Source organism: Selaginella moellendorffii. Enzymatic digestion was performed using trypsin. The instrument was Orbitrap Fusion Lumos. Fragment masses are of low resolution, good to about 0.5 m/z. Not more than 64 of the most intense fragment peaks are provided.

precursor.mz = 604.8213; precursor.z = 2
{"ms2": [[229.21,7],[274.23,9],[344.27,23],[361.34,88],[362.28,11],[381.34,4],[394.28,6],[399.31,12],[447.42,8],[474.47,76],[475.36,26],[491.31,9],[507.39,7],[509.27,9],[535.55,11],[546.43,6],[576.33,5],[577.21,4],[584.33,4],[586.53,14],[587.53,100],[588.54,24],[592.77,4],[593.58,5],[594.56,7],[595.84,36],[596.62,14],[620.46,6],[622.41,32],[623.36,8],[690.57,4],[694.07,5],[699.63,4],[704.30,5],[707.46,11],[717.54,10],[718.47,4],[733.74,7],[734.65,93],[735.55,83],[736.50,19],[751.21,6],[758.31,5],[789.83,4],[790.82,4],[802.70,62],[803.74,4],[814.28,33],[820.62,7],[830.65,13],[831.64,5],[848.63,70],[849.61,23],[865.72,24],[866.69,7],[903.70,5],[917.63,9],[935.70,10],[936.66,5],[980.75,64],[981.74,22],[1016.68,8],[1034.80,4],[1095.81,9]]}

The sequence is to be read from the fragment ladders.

Precursor m/z = 604.8213, charge = 2+, neutral mass = 1207.628 Da.

y ladder (C-terminus first), start = water + proton (19.018):
y2 274.23: +255.21 = a gap that could be R + V
y3 361.34: +87.11 = S
y4 474.47: +113.13 = L/I
y5 587.53: +113.06 = L/I
y6 734.65: +147.12 = F
y7 865.72: +131.07 = M
y8 980.75: +115.03 = D
y9 1095.81: +115.06 = D
What remains between the final y ion and the whole peptide (MH+)? 112.83 = L/I

b ladder, starting at 1.007 for a proton, read from the N-terminus:
b2 229.21: +228.20 = a gap that could be D + L/I, or E + V, or M + P, or N + N
b3 344.27: +115.06 = D
b4 475.36: +131.09 = M
b5 622.41: +147.05 = F
b7 848.63: +226.22 = a gap that could be E + P, or L/I + L/I
b8 935.70: +87.07 = S
b9 1034.80: +99.10 = V
(MH+ - H2O) less the final b ion: 155.82 = R

The peptide assignment is LDDMFLLSVR, for which the calculated mass is 1207.627 Da. Telling L from I takes more than these masses.

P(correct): 0.99
Explained peaks:
229.21  b2+
274.23  y2+
344.27  b3+
361.34  y3+
362.28  y3+ 13C
447.42  a4+
474.47  y4+
475.36  b4+
587.53  y5+
588.54  y5+ 13C
595.84  precursor-H2O++
622.41  b5+
623.36  b5+ 13C
707.46  a6+
717.54  b6-H2O+ or y6-NH3+
734.65  y6+
820.62  a7+
830.65  b7-H2O+
831.64  b7-H2O+ 13C
848.63  b7+
849.61  b7+ 13C
865.72  y7+
866.69  y7+ 13C
917.63  b8-H2O+
935.70  b8+
936.66  b8+ 13C
980.75  y8+
981.74  y8+ 13C
1016.68  b9-H2O+
1034.80  b9+
1095.81  y9+